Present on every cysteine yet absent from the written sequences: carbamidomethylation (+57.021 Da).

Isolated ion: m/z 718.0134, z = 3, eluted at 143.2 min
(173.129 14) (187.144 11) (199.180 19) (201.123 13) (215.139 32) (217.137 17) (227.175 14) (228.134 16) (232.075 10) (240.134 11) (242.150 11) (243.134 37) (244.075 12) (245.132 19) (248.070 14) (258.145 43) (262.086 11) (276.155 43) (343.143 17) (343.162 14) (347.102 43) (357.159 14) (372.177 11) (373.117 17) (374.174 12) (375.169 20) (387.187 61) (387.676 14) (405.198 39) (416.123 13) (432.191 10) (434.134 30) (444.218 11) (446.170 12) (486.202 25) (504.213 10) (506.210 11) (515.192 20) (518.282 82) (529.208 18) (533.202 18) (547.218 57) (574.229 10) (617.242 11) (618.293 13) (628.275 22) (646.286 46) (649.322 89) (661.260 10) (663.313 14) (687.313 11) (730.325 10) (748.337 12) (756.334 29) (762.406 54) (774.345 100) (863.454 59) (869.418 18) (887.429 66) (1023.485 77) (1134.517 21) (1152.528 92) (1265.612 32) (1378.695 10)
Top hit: LSCADVQLLECTLMLEEK (almost certain)
Mods: only the fixed ones | Molecular formula: C90H154N22O32S3 | Calculated mass: 2151.0262 Da | Precursor mass error: -3.6 ppm | Observed mass: 2151.018 Da
Assigned peaks:
- 774.35: b7+
- 1152.53: y9+
- 649.32: y5+
- 518.28: y4+
- 1023.49: y8+
- 887.43: b8+
- 387.19: y3-H2O+
- 863.45: y7+
- 547.22: b5+
- 762.41: y6+
- 646.29: b6+
- 347.10: int(CAD)
- 258.15: y2-H2O+
- 276.16: y2+
- 405.20: y3+
- 243.13: int(LE)
- 215.14: int(TL)
- 1265.61: y10+
- 434.13: int(SCAD)
- 756.33: b7-H2O+
- 628.28: b6-H2O+
- 1134.52: y9-H2O+
- 375.17: int(CTL)
- 245.13: int(LM)
- 199.18: int(LL-CO)
- 869.42: b8-H2O+
- 529.21: b5-H2O+
- 217.14: int(LM-CO)
- 343.14: b3-H2O+
- 228.13: int(VQ)
- 227.18: int(LL)
- 357.16: int(CTL-H2O)
- 248.07: int(SC)
- 173.13: a2+
- 343.16: int(DVQ)
- 201.12: b2+
- 618.29: a6+
- 374.17: int(MLE)
- 446.17: int(CADV)
- 244.08: int(CT-H2O)
- 506.21: int(CTLM)
- 187.14: int(TL-CO)
- 372.18: int(LEE)
- 242.15: int(QL)
- 262.09: int(CT)
- 432.19: b4+
- 504.21: int(LECT)
- 232.08: int(CA)
- 1378.70: y11+

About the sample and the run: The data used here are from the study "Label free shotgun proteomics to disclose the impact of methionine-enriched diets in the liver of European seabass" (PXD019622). Organism of origin: Dicentrarchus labrax. Conditions of this sample: material: liver; time: 85 days of feeding. Peptides were produced with trypsin as the protease. The instrument in this experiment was Q Exactive.